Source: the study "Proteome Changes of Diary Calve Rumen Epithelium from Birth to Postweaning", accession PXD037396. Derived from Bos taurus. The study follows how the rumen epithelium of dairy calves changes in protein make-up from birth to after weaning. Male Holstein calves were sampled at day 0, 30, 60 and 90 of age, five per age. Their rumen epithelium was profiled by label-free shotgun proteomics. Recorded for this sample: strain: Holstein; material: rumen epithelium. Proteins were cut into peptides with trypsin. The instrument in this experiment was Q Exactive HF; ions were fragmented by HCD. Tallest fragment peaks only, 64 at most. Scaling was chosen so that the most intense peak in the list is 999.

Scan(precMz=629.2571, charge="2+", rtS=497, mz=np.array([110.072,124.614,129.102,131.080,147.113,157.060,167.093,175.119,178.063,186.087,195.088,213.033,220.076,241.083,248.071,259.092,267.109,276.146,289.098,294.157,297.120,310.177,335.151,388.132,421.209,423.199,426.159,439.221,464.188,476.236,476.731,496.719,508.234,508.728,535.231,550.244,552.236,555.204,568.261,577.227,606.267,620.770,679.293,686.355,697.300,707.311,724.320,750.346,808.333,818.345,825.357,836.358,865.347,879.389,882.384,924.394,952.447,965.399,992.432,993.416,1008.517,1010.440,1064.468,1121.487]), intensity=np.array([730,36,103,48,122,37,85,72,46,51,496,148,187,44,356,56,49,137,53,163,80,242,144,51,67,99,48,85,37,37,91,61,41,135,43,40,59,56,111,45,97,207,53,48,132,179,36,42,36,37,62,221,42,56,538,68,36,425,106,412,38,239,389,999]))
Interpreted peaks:
m/z 882.384: y7
m/z 993.416: y8-NH3
m/z 248.071: b2
m/z 310.177: y2
m/z 1010.440: y8
m/z 220.076: a2
m/z 697.300: y5
m/z 147.113: y1
m/z 568.261: y4
m/z 992.432: y8-H2O
m/z 129.102: y1-H2O
m/z 439.221: y3
m/z 421.209: y3-H2O
m/z 825.357: y6
m/z 496.719: y8-H2O++
m/z 679.293: y5-H2O
m/z 577.227: y9-NH3++
m/z 865.347: y7-NH3
m/z 550.244: y4-H2O
m/z 808.333: y6-NH3
Candidate sequences:
  SC(+57.02)QGQEEEYK (99%)
Formula: C50H76N14O22S; Error: +1.4 ppm; Share of listed intensity explained: 33%; Cleavages seen: 8 of 9; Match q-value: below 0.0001; Protein match: Keratin, type II cytoskeletal 78 (KRT78, A6QNX5); Position in protein: 183-192; Organism: Bos taurus
Probable second peptide in the scan: HGVEETAAEC(+57.02)R, 2+, precursor 629.78. Ions: y1 175.119, b2 195.088, b3 294.157, y2 335.151, b4 423.199, y4 535.231, y5 606.267, y6 707.311, y7 836.358, y8 965.399, y9 1064.468, y10 1121.487